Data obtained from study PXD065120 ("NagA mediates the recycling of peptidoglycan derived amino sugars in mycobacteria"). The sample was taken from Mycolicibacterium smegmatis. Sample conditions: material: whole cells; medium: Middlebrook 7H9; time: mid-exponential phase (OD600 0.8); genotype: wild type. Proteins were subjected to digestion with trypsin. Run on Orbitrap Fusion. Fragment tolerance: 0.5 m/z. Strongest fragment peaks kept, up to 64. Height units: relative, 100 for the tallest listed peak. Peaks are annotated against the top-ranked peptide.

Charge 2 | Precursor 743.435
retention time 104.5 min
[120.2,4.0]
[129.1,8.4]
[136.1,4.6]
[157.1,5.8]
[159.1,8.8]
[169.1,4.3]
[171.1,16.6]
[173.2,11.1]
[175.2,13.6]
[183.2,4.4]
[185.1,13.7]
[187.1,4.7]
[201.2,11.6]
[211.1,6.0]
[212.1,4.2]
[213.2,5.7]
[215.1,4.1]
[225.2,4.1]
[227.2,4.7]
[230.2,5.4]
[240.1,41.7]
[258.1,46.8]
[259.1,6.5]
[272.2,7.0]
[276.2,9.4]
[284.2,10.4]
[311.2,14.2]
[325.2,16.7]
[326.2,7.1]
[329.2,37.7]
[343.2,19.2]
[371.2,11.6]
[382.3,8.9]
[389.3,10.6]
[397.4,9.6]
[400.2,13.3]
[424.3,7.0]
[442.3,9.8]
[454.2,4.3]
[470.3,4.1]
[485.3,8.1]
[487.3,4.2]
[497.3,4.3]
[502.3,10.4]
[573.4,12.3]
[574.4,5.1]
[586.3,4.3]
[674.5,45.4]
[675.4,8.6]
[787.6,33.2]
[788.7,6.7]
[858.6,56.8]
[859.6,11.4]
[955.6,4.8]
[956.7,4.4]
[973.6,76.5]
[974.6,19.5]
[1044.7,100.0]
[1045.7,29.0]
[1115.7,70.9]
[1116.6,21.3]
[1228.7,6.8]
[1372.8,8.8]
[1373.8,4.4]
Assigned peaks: 175.2: y1, 276.2: y2, 389.3: y3, 502.3: y4, 573.4: y5, 674.5: y6, 787.6: y7, 858.6: y8, 973.6: y9, 487.3: y9++, 1044.7: y10, 1115.7: y11, 1228.7: y12, 1372.8: y14, 171.1: b2, 258.1: b3, 371.2: b4, 442.3: b5, 157.1: y1-H2O, 955.6: y9-H2O, 240.1: b3-H2O, 424.3: b5-H2O, 230.2: a3, 343.2: a4, 574.4: y5 M+1, 675.4: y6 M+1, 788.7: y7 M+1, 859.6: y8 M+1, 974.6: y9 M+1, 1045.7: y10 M+1, 1116.6: y11 M+1, 1373.8: y14 M+1
Sequences that fit:
* IGSLAADAITALITR, very high, 99%
Modifications: none
Molecular formula: C65H116N18O21
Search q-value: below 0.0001
Precursor neutral mass: 1484.855 Da
Stretches of unproven order: none